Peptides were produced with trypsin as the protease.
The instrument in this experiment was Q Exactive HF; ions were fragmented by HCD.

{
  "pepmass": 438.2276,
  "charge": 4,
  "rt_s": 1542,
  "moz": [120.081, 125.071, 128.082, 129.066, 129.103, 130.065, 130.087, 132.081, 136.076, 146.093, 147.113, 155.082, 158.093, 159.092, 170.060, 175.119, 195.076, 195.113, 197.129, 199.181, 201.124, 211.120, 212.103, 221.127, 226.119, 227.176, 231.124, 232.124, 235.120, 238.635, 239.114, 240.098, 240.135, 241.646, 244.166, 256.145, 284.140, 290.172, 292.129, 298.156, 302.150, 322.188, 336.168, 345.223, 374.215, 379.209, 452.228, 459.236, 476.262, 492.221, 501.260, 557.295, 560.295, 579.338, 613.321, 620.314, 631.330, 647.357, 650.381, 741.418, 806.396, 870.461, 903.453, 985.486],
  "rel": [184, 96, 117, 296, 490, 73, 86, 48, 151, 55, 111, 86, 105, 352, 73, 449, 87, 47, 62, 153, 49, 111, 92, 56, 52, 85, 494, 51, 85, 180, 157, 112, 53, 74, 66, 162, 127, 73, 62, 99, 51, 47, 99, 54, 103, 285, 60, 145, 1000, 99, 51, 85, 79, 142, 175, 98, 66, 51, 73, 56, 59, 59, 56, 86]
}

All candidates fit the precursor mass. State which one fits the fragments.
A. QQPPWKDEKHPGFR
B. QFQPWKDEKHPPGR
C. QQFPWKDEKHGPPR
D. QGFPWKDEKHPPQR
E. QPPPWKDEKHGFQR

QQPPWKDEKHPGFR, option A. Match counts for b and y ions: 10 for A, 1 for B, 1 for C, 2 for D and 2 for E.

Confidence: 99%
Ion assignments:
mz,ion
175.119,y1
322.188,y2
379.209,y3
476.262,y4
238.635,y4++
613.321,y5
741.418,y6
870.461,y7
985.486,y8
557.295,y9++
158.093,y1-NH3
459.236,y4-NH3
239.114,b2-H2O
240.098,b2-NH3
336.168,b3-H2O
155.082,internal-PG
195.113,internal-PP
226.119,internal-QP
235.120,internal-HP
256.145,internal-PW-CO
284.140,internal-PW
302.150,internal-PGF
120.081,F immonium
159.092,W immonium